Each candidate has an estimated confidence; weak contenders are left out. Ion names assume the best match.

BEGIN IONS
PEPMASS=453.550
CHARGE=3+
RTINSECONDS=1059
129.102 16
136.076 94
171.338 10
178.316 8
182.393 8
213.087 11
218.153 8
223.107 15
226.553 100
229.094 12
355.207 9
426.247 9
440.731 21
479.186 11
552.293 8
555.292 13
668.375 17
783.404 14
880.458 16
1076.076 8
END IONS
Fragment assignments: y1-18 = 129.102; immonium Y = 136.076; int. PD = 213.087; y2 = 218.153; a2 = 223.107; int. NN = 229.094; y3 = 355.207; y4 = 426.247; y8^2 = 440.731; b4 = 479.186; y5 = 555.292; y6 = 668.375; y7 = 783.404; y8 = 880.458
Hits: {"YSNNPDLEAHAK": "near certain, 99%"}
Modifications: none
Theoretical neutral mass: 1357.6262 Da
Bond coverage: 7 of 11
Measured neutral mass: 1357.628 Da
Residues the ladder does not order: Y1-N4, A11-K12

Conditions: Organism of origin: Fervidobacterium gondwanense DSM 13020. Sample details: strain: DSM 13020; genome: CP126501. The proteins underwent trypsin digestion. Run on Orbitrap Exploris 480.